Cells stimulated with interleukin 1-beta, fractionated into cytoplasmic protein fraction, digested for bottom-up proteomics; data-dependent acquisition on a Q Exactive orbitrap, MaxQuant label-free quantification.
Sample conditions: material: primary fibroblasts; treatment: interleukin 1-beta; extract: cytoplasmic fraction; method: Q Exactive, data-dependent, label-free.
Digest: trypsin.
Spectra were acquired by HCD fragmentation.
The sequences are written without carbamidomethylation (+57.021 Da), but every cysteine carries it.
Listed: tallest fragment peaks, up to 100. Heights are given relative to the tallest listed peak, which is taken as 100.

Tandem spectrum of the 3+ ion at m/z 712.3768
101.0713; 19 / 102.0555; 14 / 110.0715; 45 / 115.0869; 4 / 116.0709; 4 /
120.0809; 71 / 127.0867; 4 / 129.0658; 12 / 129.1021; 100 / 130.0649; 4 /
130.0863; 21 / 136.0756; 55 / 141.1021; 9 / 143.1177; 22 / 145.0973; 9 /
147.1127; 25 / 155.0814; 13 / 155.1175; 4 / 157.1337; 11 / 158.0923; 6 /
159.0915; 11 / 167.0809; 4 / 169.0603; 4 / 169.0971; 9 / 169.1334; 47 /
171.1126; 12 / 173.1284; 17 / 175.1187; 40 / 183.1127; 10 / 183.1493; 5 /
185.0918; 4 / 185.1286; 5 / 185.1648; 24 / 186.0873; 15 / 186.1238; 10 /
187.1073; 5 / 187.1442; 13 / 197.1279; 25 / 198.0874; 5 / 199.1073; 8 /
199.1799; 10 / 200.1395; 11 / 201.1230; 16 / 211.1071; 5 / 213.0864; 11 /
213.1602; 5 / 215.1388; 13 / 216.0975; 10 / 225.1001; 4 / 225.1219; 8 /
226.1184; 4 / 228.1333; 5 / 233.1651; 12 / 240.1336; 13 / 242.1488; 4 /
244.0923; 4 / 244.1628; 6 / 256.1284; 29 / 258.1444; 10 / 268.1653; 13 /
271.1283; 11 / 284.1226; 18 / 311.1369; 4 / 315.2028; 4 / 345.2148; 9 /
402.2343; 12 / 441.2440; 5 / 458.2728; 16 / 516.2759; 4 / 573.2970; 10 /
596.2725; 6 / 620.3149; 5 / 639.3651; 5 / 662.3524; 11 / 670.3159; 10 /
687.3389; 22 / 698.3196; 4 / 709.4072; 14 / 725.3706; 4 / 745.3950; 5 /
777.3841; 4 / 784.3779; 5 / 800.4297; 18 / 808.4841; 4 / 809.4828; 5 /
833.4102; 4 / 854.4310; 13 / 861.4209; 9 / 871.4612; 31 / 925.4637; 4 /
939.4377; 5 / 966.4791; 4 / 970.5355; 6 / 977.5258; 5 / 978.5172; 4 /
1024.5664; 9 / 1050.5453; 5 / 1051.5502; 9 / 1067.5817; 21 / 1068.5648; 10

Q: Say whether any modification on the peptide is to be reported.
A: No modification to report.

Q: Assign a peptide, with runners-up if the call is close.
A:
  AKNTFYETLPVAINGNGPTK (99%)

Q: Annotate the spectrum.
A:
- immonium E, 102.0555
- y2-NH3(2+), 116.0709
- immonium F, 120.0809
- y1-H2O, 129.1021
- y1-NH3, 130.0863
- immonium Y, 136.0756
- y1, 147.1127
- b2-NH3, 183.1127
- b2, 200.1395
- int. GPT, 256.1284
- int. PVA, 268.1653
- y3, 345.2148
- y4, 402.2343
- y5, 516.2759
- y6, 573.2970
- y7-NH3, 670.3159
- y7, 687.3389
- b6, 725.3706
- y8, 800.4297
- y9-NH3, 854.4310
- y9, 871.4612
- y10, 970.5355
- y11, 1067.5817

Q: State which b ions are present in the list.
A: b2 and b6.

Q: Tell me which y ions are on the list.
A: y1, y3, y4, y5, y6, y7, y8, y9, y10 and y11.